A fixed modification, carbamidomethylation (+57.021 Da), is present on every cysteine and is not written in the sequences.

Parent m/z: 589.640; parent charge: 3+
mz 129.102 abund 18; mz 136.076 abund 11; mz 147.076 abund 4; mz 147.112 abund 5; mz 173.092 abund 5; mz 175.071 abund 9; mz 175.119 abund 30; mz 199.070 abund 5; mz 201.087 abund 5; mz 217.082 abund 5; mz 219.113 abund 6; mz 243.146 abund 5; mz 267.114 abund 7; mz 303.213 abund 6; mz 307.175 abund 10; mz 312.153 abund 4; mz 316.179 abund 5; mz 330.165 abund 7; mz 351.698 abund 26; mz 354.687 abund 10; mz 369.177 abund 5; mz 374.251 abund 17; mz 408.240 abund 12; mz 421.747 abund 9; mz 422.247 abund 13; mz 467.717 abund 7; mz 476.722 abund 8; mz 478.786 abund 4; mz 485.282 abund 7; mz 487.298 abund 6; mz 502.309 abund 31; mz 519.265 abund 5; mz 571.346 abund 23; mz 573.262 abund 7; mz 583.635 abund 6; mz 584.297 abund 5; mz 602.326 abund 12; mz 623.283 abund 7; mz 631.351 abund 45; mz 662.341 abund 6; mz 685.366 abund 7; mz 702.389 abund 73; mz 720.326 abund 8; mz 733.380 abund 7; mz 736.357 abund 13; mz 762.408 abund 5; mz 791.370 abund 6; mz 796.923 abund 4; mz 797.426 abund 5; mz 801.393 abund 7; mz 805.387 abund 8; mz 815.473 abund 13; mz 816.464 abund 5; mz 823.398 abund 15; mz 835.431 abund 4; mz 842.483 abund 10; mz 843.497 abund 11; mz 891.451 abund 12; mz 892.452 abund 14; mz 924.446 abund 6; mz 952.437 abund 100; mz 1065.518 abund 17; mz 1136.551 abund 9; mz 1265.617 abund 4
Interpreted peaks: 136.076 imm Y; 147.076 a_2; 173.092 internal-AE-CO; 175.071 b_2; 175.119 y_1; 199.070 internal-SE-H2O; 201.087 internal-AE; 217.082 internal-SE; 243.146 y_4-NH3++; 303.213 y_2; 307.175 y_5-H2O++; 312.153 internal-ELS-H2O; 316.179 y_5++; 330.165 internal-ELS; 351.698 y_6++; 374.251 y_3; 408.240 y_7++; 467.717 b_8-H2O++; 476.722 b_8++; 485.282 y_4-NH3; 502.309 y_4; 583.635 prec-H2O+++; 623.283 b_5; 631.351 y_5; 685.366 y_6-NH3; 702.389 y_6; 736.357 b_6; 796.923 y_13++; 797.426 y_13++ isotope; 805.387 b_7-H2O; 815.473 y_7; 823.398 b_7; 924.446 a_8; 952.437 b_8; 1065.518 b_9; 1136.551 b_10
Call: SSYRELSEIAEQAKR
Confidence: near certain
Other contenders: n/a
Mods: none; Elemental formula: C74H123N23O27; Calculated monoisotopic mass: 1765.8959 Da; Measured neutral mass: 1765.898 Da; Order not shown by the fragments: Y3-E5

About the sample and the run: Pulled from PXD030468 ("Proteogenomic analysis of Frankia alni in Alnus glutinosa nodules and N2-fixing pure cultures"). Recorded for this sample: organism: Frankia alni; strain: ACN14a. The proteins had been digested by trypsin. Mass spectrometer: Q Exactive HF.